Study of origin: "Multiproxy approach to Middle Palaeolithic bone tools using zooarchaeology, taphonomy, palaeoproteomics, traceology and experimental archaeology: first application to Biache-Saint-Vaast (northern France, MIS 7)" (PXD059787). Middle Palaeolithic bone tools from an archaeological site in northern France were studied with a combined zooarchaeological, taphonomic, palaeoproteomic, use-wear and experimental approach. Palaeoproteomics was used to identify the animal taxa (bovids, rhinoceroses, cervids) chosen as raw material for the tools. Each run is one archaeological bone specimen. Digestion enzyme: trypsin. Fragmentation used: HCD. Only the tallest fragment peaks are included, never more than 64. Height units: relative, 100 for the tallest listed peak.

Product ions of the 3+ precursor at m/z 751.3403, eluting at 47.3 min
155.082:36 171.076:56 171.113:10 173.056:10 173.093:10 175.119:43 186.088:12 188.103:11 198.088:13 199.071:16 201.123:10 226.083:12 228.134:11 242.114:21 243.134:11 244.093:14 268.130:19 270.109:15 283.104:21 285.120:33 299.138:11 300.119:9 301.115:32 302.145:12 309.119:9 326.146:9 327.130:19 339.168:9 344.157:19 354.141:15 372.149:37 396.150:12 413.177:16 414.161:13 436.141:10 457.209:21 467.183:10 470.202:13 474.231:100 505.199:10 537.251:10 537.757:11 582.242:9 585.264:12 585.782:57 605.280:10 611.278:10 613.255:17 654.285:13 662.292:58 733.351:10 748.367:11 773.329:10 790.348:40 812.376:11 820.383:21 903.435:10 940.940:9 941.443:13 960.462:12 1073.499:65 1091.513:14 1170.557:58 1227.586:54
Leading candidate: GDAGAP[+15.9949]GAP[+15.9949]GNQGPP[+15.9949]GLQGMP[+15.9949]GER (confidence 70%)
Identified fragments:
mz,ion
155.082,int GP
171.076,int P[+15.9949]G
171.113,int GL
173.056,b2
175.119,y1
186.088,int QG
226.083,b3-H2O
242.114,int GAP[+15.9949]
244.093,b3
268.130,int GPP[+15.9949]
283.104,b4-H2O
285.120,int P[+15.9949]GN
299.138,int GAP[+15.9949]G
300.119,int P[+15.9949]GE
301.115,b4
344.157,y3-NH3
354.141,b5-H2O
372.149,b5
413.177,int P[+15.9949]GNQ
457.209,y4-NH3
467.183,b6-H2O
470.202,int P[+15.9949]GNQG
474.231,y4
537.251,y10^2
537.757,y10^2 isotope
585.264,a8
585.782,y11^2
605.280,y5
613.255,b8
662.292,y6
773.329,y7-NH3
790.348,y7
820.383,y16^2
903.435,y8
940.940,y19^2
941.443,y19^2 isotope
960.462,y9
1073.499,y10
1170.557,y11
1227.586,y12